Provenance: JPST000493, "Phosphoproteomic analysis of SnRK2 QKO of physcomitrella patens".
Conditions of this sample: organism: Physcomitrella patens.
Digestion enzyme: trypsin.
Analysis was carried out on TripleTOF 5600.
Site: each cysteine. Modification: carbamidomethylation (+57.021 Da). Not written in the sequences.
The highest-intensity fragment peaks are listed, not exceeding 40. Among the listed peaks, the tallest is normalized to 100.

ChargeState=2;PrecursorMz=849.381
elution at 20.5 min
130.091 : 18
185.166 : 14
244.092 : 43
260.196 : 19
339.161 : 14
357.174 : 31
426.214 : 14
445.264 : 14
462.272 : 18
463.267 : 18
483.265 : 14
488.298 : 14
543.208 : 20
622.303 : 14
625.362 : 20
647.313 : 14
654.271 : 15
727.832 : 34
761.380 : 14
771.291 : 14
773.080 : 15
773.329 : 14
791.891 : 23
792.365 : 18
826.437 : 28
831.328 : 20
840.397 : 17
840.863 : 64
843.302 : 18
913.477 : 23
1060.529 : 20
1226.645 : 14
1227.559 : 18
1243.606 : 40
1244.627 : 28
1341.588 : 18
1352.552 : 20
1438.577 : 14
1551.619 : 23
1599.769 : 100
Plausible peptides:
1) NELNS[Phospho]FSSNHEVLK | 99%
Modifications: phosphorylation on S5; Intensity explained: 50%; Cleavages seen: 11 of 13; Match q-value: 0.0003; Observed mass: 1696.747 Da; Stretches of unproven order: S8-N9, E11-V12
Assigned peaks:
* 840.863 = p-NH3++
* 244.092 = b2
* 1243.606 = y11-H3PO4
* 727.832 = y12++
* 357.174 = b3
* 826.437 = y7
* 913.477 = y8
* 1551.619 = b13
* 625.362 = y5
* 1060.529 = y9
* 260.196 = y2
* 792.365 = y13++
* 1227.559 = y10
* 1341.588 = y11
* 339.161 = b3-H2O
* 488.298 = y4
* 622.303 = y11-H3PO4++
* 1438.577 = b12